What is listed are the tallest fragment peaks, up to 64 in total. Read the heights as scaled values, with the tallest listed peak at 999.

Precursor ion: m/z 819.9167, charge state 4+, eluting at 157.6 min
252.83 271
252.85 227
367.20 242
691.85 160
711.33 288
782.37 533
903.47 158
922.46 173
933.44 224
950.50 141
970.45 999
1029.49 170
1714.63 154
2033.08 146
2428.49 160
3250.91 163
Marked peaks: {"y3": 367.20, "y6": 711.33, "y7": 782.37, "y9": 970.45, "b8": 933.44, "b9-NH3": 1029.49}
Plausible peptides: {"LVNNSFEELIAFQNALKEFVSTANTEYGK": "low"}
Neutral mass: 3275.638 Da

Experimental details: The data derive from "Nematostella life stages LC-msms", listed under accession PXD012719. organism=Nematostella vectensis. Protease: trypsin. Instrument: Q Exactive; fragmentation: HCD.